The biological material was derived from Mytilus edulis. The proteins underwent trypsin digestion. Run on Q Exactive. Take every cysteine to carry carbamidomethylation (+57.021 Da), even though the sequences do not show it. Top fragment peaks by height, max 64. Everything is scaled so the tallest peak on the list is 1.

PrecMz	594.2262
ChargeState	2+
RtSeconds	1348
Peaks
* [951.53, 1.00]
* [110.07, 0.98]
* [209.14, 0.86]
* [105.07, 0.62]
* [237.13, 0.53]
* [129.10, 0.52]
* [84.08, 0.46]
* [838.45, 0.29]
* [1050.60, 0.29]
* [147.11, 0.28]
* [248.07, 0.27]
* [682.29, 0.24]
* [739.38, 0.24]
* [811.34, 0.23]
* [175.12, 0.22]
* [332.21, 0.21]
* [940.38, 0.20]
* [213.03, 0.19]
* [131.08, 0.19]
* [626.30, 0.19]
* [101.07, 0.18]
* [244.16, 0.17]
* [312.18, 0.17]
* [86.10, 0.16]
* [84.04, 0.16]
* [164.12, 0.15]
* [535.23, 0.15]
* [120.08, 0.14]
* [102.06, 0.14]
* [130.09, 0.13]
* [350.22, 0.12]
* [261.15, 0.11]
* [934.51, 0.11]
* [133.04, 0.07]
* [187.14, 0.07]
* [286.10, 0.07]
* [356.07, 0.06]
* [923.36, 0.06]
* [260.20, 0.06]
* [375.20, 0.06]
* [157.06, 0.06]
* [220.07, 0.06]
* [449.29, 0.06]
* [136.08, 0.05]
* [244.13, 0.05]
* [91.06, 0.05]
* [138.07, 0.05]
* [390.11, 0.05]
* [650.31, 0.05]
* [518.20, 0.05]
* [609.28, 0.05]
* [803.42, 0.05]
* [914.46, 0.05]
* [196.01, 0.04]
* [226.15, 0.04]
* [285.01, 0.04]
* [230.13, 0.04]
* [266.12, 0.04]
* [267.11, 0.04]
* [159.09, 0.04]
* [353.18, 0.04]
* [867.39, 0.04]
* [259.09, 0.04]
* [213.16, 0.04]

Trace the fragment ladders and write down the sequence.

The precursor, m/z 594.2262 with charge state 2+, has neutral mass 1186.438 Da.

From the C-terminus, the y series, with water plus one proton (19.018) as its origin:
y1 147.11: +128.09 = K
y2 261.15: +114.04 = N
y3 375.20: +114.05 = N
y4 535.23: +160.03 = C(+57.02)
y5 682.29: +147.06 = F
y6 811.34: +129.05 = E
y7 940.38: +129.04 = E
From: last y ion; to: whole peptide (MH+); difference: 247.07 = a gap consistent with C(+57.02) + S

The steps fix (247.07 Da)EEFCNNK, where a mass stands for residues that they leave open.

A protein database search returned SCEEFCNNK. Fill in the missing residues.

The gap of 247.07 is SC[Carbamidomethyl], calculated 247.063.
Whole peptide: calculated 1186.438 Da, measured 1186.438.

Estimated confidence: 99%
Explained peaks: 129.10 y1-H2O | 84.08 imm. K-NH3 | 147.11 y1 | 248.07 b2 | 682.29 y5 | 811.34 y6 | 940.38 y7 | 84.04 imm. E-H2O | 535.23 y4 | 120.08 imm. F | 102.06 imm. E | 130.09 y1-NH3 | 261.15 y2 | 133.04 imm. C(cam) | 923.36 y7-NH3 | 375.20 y3 | 220.07 a2 | 244.13 y2-NH3 | 518.20 y4-NH3
Probably co-isolated: HVLVIGQEHR [z=2] - 175.12 y1 | 237.13 b2 | 312.18 y2 | 350.22 b3 | 449.29 b4 | 626.30 y5 | 739.38 y6 | 838.45 y7 | 951.53 y8 | 1050.60 y9